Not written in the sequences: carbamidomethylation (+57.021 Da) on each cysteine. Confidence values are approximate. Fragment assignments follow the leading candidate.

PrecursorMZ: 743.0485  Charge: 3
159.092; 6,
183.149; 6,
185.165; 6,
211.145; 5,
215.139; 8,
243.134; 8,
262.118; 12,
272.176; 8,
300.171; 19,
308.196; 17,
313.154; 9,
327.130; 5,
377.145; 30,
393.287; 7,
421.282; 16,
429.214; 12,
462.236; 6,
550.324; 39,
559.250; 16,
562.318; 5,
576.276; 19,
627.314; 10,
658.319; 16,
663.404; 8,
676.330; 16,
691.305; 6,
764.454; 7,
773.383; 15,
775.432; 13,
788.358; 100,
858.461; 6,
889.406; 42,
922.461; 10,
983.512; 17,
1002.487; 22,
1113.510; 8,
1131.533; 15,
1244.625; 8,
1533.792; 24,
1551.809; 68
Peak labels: 462.236 is y3 +WEK; 576.276 is y4 +N; 691.305 is y5 +D; 788.358 is y6 +P; 889.406 is y7 +T; 1002.487 is y8 +L; 1131.533 is y9 +E; 1244.625 is y10 +I; 1551.809 is y13 +PPL; 262.118 is b2 +FN; 377.145 is b3 +D; 676.330 is b6 +VSI; 773.383 is b7 +P; 983.512 is b9 +PL; 559.250 is y4-NH3; 1113.510 is y9-H2O; 1533.792 is y13-H2O; 658.319 is b6-H2O; 183.149 is internal IP-CO; 211.145 is internal IP; 215.139 is internal LT; 243.134 is internal IE; 308.196 is internal IPP; 327.130 is internal PDN; 421.282 is internal IPPL; 550.324 is internal PPLIE; 663.404 is internal PPLIEL; 159.092 is W immonium
Rank 1: FNDVSIPPLIELTPDNWEK
Confidence: confident, 99%
Competing matches: none in contention
Modifications: none; Formula: C103H155N23O32; Monoisotopic mass: 2226.1208 Da; Precursor mass error: +1.3 ppm; Matched intensity: 83%; Bond coverage: 12 of 18; From protein: Thioredoxin domain-containing protein (SMACR_01003, A0A8S8ZHF7); Location: 35-53; Neutral mass: 2226.124 Da; Stretches of unproven order: F1-N2, V4-I6, P8-L9, W17-K19

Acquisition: Source organism: Sordaria macrospora. Sample details: material: mycelium; medium: biomalt maize medium (BMM), liquid; time: 3 days growth; extract: anti-TagRFP-T pulldown, in-gel tryptic digest. The peptides result from digestion with trypsin. Mass spectrometer used: Q Exactive HF. Charge deconvolution was applied to those fragments whose charge was readable.